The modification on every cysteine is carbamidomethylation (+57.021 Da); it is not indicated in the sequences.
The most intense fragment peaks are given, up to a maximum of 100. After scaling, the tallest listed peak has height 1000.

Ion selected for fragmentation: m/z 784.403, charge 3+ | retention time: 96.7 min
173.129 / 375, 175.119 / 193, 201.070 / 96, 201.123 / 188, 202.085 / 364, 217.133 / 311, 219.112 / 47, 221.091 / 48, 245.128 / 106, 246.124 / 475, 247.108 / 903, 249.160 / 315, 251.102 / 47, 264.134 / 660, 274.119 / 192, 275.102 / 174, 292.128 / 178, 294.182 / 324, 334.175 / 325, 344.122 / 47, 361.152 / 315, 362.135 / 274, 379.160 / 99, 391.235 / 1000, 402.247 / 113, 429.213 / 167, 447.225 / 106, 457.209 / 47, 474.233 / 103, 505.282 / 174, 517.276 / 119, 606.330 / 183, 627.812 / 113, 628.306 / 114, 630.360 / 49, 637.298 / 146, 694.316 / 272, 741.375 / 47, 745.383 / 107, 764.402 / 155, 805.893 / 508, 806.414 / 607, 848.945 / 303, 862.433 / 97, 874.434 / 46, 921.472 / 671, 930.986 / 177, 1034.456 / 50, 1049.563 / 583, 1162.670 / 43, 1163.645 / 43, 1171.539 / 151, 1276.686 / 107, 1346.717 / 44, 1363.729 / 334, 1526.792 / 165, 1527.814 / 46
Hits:
1) QYSLYGLYSNLKDSLTNPFK (high, 99%)
Modified residues: none; Monoisotopic mass: 2350.1845 Da; Explained intensity: 61%; Backbone bonds with an ion: 13 of 19; Observed mass: 2350.187 Da; Residues whose order the peaks leave open: Q1-Y2, L4-Y5, G6-L7, D13-L15, F19-K20
Peak labels:
173.129  internal SL-CO
201.123  internal SL
217.133  internal PF-CO
221.091  internal YG
245.128  internal PF
251.102  internal YS
264.134  a2
274.119  b2-H2O
275.102  b2-NH3
292.128  b2
294.182  y2
334.175  internal LYG
361.152  b3-H2O
362.135  b3-NH3
379.160  b3
391.235  y3
474.233  b4-H2O
505.282  y4
606.330  y5
637.298  b5-H2O
694.316  b6-H2O
848.945  y15++
921.472  y8
1049.563  y9
1162.670  y10
1171.539  b10-H2O
1276.686  y11
1346.717  y12-NH3
1363.729  y12
1526.792  y13

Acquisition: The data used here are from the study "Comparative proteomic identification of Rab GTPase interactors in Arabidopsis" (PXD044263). Organism: Arabidopsis thaliana. Sample conditions: strain: Col-0; material: roots; treatment: naphthyl acetic acid; dose: 5 µM; time: 3 days after treatment (17 days growth); medium: 0.3x Murashige and Skoog, 1% sucrose, liquid; extract: anti-GFP co-immunoprecipitation of crosslinked microsomes. For digestion, trypsin was used. Instrument | Q Exactive.